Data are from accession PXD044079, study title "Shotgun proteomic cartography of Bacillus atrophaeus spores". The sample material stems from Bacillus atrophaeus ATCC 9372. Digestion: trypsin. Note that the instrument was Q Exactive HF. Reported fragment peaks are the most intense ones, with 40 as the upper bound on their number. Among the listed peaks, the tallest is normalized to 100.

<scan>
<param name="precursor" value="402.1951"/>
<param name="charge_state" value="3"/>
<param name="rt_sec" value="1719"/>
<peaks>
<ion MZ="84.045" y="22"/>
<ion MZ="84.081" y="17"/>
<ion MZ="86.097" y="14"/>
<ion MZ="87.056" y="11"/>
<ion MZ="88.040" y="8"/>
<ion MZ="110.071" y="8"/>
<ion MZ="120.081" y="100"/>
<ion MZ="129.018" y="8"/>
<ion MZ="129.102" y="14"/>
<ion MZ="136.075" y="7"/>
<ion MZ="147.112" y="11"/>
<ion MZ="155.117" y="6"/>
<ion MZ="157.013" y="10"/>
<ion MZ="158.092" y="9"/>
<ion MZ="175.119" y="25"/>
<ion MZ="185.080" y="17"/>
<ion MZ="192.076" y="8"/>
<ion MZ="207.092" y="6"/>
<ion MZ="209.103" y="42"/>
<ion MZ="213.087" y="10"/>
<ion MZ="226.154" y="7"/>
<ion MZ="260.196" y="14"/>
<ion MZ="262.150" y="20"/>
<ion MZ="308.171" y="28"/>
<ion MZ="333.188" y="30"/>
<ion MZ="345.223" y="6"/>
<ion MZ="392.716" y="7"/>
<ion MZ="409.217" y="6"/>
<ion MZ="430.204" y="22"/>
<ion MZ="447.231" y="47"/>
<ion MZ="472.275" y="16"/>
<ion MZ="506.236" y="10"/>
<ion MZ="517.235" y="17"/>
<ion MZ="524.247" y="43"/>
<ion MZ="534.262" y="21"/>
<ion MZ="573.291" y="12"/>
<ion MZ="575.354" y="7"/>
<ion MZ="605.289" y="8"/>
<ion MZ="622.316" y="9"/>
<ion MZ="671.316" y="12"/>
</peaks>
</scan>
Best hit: AHVTDFSNASR [0.99]
Modified residues: none
Formula: C50H77N17O18
Theoretical neutral mass: 1203.5632 Da
Cleavages seen: 9 of 10
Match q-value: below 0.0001
Protein: Glycerol kinase (glpK, A0ABM5LU50)
Stretches of unproven order: A1-H2
Peak labels: 87.056 is Imm-N; 88.040 is Imm-D; 110.071 is Imm-H; 120.081 is Imm-F; 158.092 is y(1)-NH3; 175.119 is y(1); 209.103 is b(2); 262.150 is y(2); 308.171 is b(3); 333.188 is y(3); 409.217 is b(4); 430.204 is y(4)-NH3; 447.231 is y(4); 506.236 is b(5)-H2O; 517.235 is y(5)-NH3; 524.247 is b(5); 534.262 is y(5); 671.316 is b(6)